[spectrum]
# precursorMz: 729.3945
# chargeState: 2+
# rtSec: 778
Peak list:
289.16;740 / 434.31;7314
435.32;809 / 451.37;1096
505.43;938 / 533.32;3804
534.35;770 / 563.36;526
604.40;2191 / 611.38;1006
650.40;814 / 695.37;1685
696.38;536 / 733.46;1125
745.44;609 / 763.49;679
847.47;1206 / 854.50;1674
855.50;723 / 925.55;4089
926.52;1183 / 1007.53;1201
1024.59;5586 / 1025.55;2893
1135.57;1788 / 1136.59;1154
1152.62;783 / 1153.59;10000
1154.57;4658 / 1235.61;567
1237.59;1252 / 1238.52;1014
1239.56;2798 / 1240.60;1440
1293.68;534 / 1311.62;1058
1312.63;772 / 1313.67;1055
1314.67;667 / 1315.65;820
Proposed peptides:
1. [+304.2054]-EVAENC[+57.0215]K[+304.2054] - very strong, 99%
Modifications: an iTRAQ 8-plex tag on the N-terminus, carbamidomethylation on C6 and an iTRAQ 8-plex tag on K7
Molecular formula: C47[13C]14H104N16[15N]2O20S
Error: -4.2 ppm
Backbone bonds with an ion: 6 of 6
Neutral mass: 1456.774 Da
Residues whose order the peaks leave open: none
Ions assigned:
* 434.31 = b1
* 435.32 = b1 isotope
* 451.37 = y1
* 505.43 = a2
* 533.32 = b2
* 534.35 = b2 isotope
* 604.40 = b3
* 611.38 = y2
* 733.46 = b4
* 847.47 = b5
* 854.50 = y4
* 855.50 = y4 isotope
* 925.55 = y5
* 926.52 = y5 isotope
* 1007.53 = b6
* 1024.59 = y6
* 1025.55 = y6 isotope

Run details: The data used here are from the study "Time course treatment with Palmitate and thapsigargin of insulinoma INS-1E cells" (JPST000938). The analysed material came from Rattus rattus. Conditions of this sample: material: INS-1E insulinoma cells; strain: INS-1E. The protein sample was treated with trypsin for digestion. Instrument: LTQ Orbitrap Velos (fragmentation by CID). Fragments were measured at unit resolution, so match them within 0.5 m/z.